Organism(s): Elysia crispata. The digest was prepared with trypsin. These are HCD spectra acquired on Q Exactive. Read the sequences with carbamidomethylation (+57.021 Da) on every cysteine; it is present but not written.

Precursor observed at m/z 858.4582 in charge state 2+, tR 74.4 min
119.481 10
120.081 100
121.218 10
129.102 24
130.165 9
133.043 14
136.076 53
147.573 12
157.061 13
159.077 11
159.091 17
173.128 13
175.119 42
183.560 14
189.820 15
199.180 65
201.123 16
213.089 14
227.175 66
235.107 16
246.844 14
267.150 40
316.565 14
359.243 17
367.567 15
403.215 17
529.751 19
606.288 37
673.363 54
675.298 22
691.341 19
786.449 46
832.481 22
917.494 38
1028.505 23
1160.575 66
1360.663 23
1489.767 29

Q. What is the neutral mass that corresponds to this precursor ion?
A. 1714.902 Da, found by subtracting 1.00728 from the m/z and multiplying the difference by 2.

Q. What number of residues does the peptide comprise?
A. 15 amino acid residues.

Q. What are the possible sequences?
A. LLETVDQMLAQDIAR
Conf.: 0.90

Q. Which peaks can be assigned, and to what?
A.
m/z 173.128: int. TV-CO
m/z 175.119: y1
m/z 199.180: a2
m/z 201.123: int. TV
m/z 227.175: b2
m/z 359.243: y3
m/z 673.363: y6
m/z 786.449: y7
m/z 917.494: y8
m/z 1028.505: y9-NH3
m/z 1160.575: y10